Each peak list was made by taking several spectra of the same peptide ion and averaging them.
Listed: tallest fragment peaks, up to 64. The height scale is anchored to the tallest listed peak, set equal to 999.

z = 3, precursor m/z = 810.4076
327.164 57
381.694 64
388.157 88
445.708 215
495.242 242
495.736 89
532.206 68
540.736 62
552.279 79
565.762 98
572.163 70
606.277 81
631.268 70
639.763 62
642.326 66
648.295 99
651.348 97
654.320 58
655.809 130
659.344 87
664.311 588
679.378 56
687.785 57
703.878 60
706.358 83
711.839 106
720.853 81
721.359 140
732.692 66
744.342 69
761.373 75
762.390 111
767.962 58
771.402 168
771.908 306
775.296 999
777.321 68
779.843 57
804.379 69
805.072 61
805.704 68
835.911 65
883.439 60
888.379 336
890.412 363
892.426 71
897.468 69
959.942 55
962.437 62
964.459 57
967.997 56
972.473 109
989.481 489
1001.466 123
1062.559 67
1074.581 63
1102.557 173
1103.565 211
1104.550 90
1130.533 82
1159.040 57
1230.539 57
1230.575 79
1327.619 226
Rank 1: QYADAVIEVLPTQLIPDDN[+0.9840]EGK - 90%
Mods: deamidation on N19; Formula: C107H169N25O39; Theoretical neutral mass: 2428.2010 Da; Matched intensity: 59%; Backbone bonds with an ion: 9 of 21
Marked peaks: 775.30 -> y7 | 388.16 -> y7²⁺ | 888.38 -> y8 | 1001.47 -> y9 | 1230.58 -> y11 | 1327.62 -> y12 | 664.31 -> y12²⁺ | 720.85 -> y13²⁺ | 648.30 -> b6 | 761.37 -> b7 | 890.41 -> b8 | 989.48 -> b9 | 1102.56 -> b10 | 655.81 -> y12-NH3²⁺ | 711.84 -> y13-H2O²⁺ | 968.00 -> y18-NH3²⁺ | 532.21 -> b5-NH3 | 631.27 -> b6-NH3 | 744.34 -> b7-NH3 | 972.47 -> b9-NH3 | 1074.58 -> a10 | 804.38 -> precursor-H2O³⁺ | 327.16 -> internal-PTQ | 721.36 -> y13²⁺ 13C | 1103.57 -> b10 13C

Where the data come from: The biological material was derived from Zea mays. Peptides were fragmented with CID.